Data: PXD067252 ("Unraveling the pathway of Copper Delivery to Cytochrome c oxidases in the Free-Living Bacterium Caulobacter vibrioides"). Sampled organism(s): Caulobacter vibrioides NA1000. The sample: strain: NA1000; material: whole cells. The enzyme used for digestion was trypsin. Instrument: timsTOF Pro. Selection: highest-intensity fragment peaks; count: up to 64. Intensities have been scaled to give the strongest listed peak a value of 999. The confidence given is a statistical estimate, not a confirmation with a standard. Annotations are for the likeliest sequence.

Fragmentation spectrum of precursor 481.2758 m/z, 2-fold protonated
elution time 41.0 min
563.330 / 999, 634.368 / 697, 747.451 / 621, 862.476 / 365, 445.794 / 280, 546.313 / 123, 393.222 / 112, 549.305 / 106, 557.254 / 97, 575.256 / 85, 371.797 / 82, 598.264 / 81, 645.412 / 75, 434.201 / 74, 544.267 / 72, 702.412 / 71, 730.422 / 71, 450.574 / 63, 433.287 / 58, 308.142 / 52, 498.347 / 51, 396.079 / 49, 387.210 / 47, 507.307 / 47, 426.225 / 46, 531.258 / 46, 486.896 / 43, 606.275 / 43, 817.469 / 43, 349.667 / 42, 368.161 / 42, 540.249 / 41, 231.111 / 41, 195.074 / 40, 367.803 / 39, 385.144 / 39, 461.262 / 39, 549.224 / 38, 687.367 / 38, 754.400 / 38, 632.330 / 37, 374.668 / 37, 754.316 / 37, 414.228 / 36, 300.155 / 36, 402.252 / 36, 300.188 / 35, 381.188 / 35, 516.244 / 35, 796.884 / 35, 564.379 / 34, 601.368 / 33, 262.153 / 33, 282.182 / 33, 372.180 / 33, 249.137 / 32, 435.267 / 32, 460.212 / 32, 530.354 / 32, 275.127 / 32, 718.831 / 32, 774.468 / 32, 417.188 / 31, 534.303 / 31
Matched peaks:
393.222,y3+
563.330,y5+
634.368,y6+
747.451,y7+
862.476,y8+
730.422,y7-NH3+
300.188,a3+
300.155,internal DLA
Peptide candidates: {"VDLAGLFAR": 0.99}
Modified residues: none
Molecular formula: C44H72N12O12
Precursor mass error: -2.3 ppm
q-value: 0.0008
Protein: Amidophosphoribosyltransferase family protein (CCNA_00873, A0A0H3C5S9)
Precursor neutral mass: 960.537 Da